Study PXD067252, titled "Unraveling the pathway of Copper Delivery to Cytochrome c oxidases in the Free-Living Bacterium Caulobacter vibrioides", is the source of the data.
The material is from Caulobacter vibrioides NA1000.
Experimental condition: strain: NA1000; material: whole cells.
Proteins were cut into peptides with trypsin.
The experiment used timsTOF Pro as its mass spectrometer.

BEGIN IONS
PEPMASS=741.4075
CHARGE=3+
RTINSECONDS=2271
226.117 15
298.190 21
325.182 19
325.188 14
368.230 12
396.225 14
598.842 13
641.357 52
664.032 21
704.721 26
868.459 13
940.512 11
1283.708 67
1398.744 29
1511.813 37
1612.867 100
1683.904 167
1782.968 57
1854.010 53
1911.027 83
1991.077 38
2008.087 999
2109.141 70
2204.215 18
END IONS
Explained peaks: PQ internal = 226.12, PGAV internal = 325.19, PGAVA internal = 396.23, y10++ = 598.84, b13++ = 641.36, y11 = 1283.71, y12 = 1398.74, y13 = 1511.81, y14 = 1612.87, y15 = 1683.90, y16 = 1782.97, y17 = 1854.01, y18 = 1911.03, y19-NH3 = 1991.08, y19 = 2008.09, y20 = 2109.14
Likeliest peptide: ITPGAVATLDSVRPQIEAEVR, 95%
Elemental formula: C96H164N28O32
Theoretical neutral mass: 2221.2066 Da
Mass error: -2.7 ppm
Explained intensity: 93%
Source protein: Parvulin-like PPIase (CCNA_01971, A0A0H3C975)
Measured neutral mass: 2221.201 Da
Order taken from the database: V12-R13, P14-R21